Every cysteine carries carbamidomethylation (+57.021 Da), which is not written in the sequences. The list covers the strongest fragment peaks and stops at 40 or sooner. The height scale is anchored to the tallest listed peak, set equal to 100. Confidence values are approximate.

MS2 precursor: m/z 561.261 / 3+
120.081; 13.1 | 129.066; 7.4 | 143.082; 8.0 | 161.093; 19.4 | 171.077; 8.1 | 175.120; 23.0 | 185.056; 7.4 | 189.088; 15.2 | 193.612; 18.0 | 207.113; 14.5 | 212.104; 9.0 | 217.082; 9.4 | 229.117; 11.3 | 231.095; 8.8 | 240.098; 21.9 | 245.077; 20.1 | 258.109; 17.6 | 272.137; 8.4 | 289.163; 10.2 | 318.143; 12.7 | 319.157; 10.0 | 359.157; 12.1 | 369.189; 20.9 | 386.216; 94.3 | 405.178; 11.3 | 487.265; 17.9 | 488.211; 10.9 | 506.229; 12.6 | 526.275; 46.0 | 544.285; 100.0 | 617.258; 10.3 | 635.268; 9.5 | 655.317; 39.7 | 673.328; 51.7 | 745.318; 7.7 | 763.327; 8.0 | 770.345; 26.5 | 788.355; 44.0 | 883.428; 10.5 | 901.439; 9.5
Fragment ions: y1 (175.120), y2 (289.163), y3 (386.216), y3(2+) (193.612), y4 (487.265), y5 (544.285), y6 (673.328), y7 (788.355), y8 (901.439), b2 (189.088), y2-NH3 (272.137), y3-NH3 (369.189), y5-H2O (526.275), y6-H2O (655.317), y7-H2O (770.345), y8-H2O (883.428), b2-H2O (171.077), b3-H2O (258.109), b4-H2O (405.178), b5-H2O (506.229), b6-H2O (635.268), b7-H2O (763.327), a2 (161.093), PN internal (212.104), DE-CO internal (217.082), LD internal (229.117), DE internal (245.077), TEQ internal (359.157), immonium F (120.081)
Peptide: TSSFTEQLDEGTPNR (high)
Bond coverage: 9 of 14
Species: Homo sapiens
Neutral mass: 1680.761 Da
Residues the ladder does not order: T1-S2, S3-Q7

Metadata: The biological material was derived from Homo sapiens. Digestion: trypsin. Acquired with HCD fragmentation.